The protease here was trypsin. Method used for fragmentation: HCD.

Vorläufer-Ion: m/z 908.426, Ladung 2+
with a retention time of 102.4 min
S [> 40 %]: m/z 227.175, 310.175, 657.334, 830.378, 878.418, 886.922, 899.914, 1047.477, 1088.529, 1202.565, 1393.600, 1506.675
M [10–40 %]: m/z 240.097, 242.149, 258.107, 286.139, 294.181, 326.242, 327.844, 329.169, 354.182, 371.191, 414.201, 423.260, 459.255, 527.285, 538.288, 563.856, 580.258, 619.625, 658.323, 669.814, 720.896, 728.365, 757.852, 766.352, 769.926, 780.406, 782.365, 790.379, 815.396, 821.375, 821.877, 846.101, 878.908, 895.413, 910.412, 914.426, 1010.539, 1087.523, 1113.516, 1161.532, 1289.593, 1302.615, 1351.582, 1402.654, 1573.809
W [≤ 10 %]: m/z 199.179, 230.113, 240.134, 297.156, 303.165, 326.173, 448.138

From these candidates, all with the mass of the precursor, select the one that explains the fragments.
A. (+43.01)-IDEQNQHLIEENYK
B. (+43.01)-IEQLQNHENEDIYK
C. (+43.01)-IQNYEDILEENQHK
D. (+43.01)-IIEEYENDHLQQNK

Answer: B ((+43.01)-IEQLQNHENEDIYK). In terms of matched b and y ions, the counts are 3 for A, 14 for B, 4 for C and 1 for D.

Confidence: high
Peak assignments: 310.175 y2; 830.378 y13^2; 899.914 parent-17^2; 1393.600 b11; 1047.477 y8; 1506.675 b12; 910.412 y7; 1161.532 y9; 414.201 b3; 1289.593 y10; 538.288 y4; 258.107 internal EQ; 1402.654 y11; 821.877 y13-17^2; 371.191 internal EQL; 527.285 b4; 423.260 y3; 821.375 y13-18^2; 286.139 b2; 240.097 internal EQ-18; 242.149 internal QL; 230.113 internal EQ-28